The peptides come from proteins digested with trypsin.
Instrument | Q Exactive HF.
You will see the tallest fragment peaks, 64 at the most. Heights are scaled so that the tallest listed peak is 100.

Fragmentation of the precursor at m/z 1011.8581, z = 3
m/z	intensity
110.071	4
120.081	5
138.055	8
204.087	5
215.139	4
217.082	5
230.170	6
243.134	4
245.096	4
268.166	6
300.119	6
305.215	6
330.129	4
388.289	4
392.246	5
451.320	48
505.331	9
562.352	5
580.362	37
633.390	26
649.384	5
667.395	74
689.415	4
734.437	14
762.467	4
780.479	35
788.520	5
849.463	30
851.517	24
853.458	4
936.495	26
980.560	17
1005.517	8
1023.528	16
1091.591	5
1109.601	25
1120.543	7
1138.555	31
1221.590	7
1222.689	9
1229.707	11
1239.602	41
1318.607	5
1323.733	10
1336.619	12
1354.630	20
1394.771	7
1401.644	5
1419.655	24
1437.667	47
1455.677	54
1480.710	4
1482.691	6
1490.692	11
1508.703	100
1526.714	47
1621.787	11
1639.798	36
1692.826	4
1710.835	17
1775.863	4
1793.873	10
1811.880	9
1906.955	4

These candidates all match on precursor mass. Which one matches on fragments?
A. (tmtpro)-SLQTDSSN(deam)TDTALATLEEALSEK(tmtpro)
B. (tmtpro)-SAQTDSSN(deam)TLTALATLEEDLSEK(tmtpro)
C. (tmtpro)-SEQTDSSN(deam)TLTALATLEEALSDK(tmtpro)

Option: A; peptide: (tmtpro)-SLQTDSSN(deam)TDTALATLEEALSEK(tmtpro). b and y ion matches: 25 for A, 5 for B and 2 for C.

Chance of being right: 99%
Interpreted peaks: 215.14 = internal-TL; 217.08 = internal-TD; 243.13 = internal-LE; 305.22 = whole tag; 330.13 = internal-EEA; 392.25 = b1; 451.32 = y1; 505.33 = b2; 562.35 = y2-H2O; 580.36 = y2; 633.39 = b3; 649.38 = y3-H2O; 667.40 = y3; 734.44 = b4; 762.47 = y4-H2O; 780.48 = y4; 849.46 = b5; 851.52 = y5; 936.50 = b6; 980.56 = y6; 1005.52 = b7-H2O; 1023.53 = b7; 1091.59 = y7-H2O; 1109.60 = y7; 1120.54 = b8-H2O; 1138.56 = b8; 1221.59 = b9-H2O; 1222.69 = y8; 1239.60 = b9; 1323.73 = y9; 1336.62 = b10-H2O; 1354.63 = b10; 1394.77 = y10; 1437.67 = b11-H2O; 1455.68 = b11; 1508.70 = b12-H2O; 1526.71 = b12; 1621.79 = b13-H2O; 1639.80 = b13; 1692.83 = b14-H2O; 1710.84 = b14; 1793.87 = b15-H2O; 1811.88 = b15; 1906.96 = b16-H2O